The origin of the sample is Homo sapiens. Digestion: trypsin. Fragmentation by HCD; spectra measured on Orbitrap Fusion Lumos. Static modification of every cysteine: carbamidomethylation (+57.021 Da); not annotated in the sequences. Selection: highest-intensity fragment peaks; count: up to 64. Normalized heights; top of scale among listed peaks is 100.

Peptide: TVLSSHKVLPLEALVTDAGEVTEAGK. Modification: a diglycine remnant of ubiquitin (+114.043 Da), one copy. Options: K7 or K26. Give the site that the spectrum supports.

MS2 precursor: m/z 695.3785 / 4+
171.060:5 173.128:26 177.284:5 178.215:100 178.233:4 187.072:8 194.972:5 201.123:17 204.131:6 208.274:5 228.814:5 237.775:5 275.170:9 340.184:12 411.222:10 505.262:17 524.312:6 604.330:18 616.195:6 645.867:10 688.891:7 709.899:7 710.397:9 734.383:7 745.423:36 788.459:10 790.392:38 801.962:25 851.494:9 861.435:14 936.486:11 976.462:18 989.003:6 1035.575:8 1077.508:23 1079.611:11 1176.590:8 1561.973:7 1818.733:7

Agreement with b13^2 at 745.423, y8 at 790.392 and b14^2 at 801.962 is found for K7 but not for K26. The location is K7: TVLSSHK(+114.04)VLPLEALVTDAGEVTEAGK.

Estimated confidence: near certain
Fragment ions:
- a2, 173.13
- DA internal, 187.07
- b2, 201.12
- y2, 204.13
- y3, 275.17
- PLE internal, 340.18
- PLEA internal, 411.22
- y5, 505.26
- y6, 604.33
- b12^2, 709.90
- b12^2+i, 710.40
- b13^2, 745.42
- y8, 790.39
- b14^2, 801.96
- b15^2, 851.49
- y9, 861.44
- y10, 976.46
- y11, 1077.51
- b9, 1079.61
- y12, 1176.59